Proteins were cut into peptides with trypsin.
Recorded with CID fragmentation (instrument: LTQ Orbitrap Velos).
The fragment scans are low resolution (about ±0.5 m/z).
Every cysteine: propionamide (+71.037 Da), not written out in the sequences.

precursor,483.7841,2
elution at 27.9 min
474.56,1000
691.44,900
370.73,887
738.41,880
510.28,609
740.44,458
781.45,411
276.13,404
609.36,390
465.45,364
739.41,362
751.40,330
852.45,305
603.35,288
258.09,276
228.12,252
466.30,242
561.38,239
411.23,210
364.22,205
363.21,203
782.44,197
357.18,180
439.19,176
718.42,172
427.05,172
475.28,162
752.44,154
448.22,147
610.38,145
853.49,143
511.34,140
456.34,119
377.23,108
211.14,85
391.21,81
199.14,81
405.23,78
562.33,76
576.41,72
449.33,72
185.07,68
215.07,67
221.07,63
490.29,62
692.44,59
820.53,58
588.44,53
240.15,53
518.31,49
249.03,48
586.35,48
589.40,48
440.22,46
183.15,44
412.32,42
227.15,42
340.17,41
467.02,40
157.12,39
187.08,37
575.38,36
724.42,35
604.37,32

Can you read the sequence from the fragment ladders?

With m/z 483.7841 and charge 2+, the precursor has a neutral mass of 965.554 Da.

In the y series, reading runs from the C-terminus and begins at water plus a proton (19.018):
y2 276.13: +257.11 = possibly A + W, or E + K/Q, or R + T (order not shown)
y3 391.21: +115.08 = D
y4 490.29: +99.08 = V
y5 603.35: +113.06 = L/I
y6 740.44: +137.09 = H
y7 853.49: +113.05 = L/I
Step from the last y ion to MH+: 113.07 = L/I

Beginning at a proton (1.007), read the b ions from the N-terminus:
b2 227.15: +226.14 = possibly E + P, or L/I + L/I (order not shown)
b3 364.22: +137.07 = H
b5 576.41: +212.19 = possibly D + P, or L/I + V (order not shown)
b6 691.44: +115.03 = D
b7 820.53: +129.09 = E
From the last b ion to the whole peptide (MH+, less water): 128.02 = K/Q

Assigned peptide LIHLVDEK, theoretical mass 965.555 Da. The steps do not tell L from I or K from Q, so the letters chosen there are not shown by the ladders.

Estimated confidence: high
What each peak is: 276.13 y2, 391.21 y3, 490.29 y4, 603.35 y5, 740.44 y6, 370.73 y6²⁺, 853.49 y7, 227.15 b2, 364.22 b3, 576.41 b5, 691.44 b6, 820.53 b7, 258.09 y2-H2O, 586.35 y5-NH3, 199.14 a2, 474.56 prec-H2O²⁺, 604.37 y5 13C, 692.44 b6 13C